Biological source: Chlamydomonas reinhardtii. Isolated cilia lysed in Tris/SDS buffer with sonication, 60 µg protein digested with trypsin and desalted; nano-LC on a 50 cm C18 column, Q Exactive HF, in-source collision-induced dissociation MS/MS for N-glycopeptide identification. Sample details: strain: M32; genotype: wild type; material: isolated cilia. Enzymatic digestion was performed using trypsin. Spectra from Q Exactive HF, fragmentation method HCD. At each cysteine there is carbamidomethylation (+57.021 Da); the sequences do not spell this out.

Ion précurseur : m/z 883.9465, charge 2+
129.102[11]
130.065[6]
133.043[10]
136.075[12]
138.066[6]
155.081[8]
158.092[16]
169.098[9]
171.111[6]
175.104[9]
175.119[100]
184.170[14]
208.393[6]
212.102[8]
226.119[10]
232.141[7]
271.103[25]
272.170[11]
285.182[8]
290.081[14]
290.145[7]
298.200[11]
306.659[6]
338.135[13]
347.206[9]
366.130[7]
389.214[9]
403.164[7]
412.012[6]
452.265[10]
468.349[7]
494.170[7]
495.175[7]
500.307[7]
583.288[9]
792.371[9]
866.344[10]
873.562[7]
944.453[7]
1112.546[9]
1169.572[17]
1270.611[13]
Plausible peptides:
#1 IASGPATGPAGGMSATAPPR (confidence 90%)
Error: +0.2 ppm
Intensity explained: 37%
Source protein: Probable ubiquitin carboxyl-terminal hydrolase MINDY-4 (CHLRE_06g286600v5, A0A2K3DQ08)
Organism: Chlamydomonas reinhardtii
Stretches of unproven order: I1-A6, P9-A10, G11-P18
Marked peaks: 158.092 = y1-NH3, 175.119 = y1, 226.119 = internal GPA, 272.170 = y2, 944.453 = y10, 1112.546 = y12, 1169.572 = y13, 1270.611 = y14